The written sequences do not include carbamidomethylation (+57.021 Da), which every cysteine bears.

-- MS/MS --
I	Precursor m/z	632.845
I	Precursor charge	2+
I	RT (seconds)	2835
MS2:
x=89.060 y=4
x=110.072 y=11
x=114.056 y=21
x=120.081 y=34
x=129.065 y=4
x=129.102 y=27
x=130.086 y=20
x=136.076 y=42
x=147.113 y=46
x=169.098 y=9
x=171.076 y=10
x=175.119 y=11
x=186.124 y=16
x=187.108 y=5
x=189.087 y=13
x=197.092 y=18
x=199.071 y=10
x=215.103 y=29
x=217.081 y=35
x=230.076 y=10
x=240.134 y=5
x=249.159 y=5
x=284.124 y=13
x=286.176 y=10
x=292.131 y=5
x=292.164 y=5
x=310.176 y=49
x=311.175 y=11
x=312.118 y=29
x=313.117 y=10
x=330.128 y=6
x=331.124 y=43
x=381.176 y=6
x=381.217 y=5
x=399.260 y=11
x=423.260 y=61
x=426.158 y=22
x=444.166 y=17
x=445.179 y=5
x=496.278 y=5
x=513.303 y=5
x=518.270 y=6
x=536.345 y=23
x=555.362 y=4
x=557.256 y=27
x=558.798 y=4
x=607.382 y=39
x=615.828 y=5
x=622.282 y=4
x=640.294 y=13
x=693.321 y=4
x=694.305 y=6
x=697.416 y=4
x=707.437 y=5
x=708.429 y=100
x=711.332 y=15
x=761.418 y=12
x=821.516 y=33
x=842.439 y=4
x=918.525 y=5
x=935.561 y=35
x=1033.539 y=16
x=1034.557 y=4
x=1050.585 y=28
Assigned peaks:
mz,ion
147.113,y1
310.176,y2
423.260,y3
536.345,y4
607.382,y5
708.429,y6
821.516,y7
935.561,y8
1050.585,y9
114.056,b1
215.103,b2
330.128,b3
557.256,b5
129.102,y1-H2O
130.086,y1-NH3
292.164,y2-H2O
918.525,y8-NH3
197.092,b2-H2O
312.118,b3-H2O
426.158,b4-H2O
640.294,b6-H2O
711.332,b7-H2O
187.108,a2
189.087,internal TD-CO
199.071,internal TD-H2O
217.081,internal TD
230.076,internal DN
286.176,internal ITA
313.117,internal TDN-H2O
331.124,internal TDN
399.260,internal ITAL
136.076,imm. Y
Suggested sequence: (ac)-ATDNITALLYK
Match confidence: 50%
Could also be: (ac)-ATDNLTALLYK, 50%
I/L variants: identical fragment masses.

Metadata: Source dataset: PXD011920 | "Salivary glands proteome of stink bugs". Experimental condition: material: salivary glands (mature females); extract: soluble protein, trypsin digest. Enzyme used for proteolysis: trypsin. The instrument was Q Exactive Plus.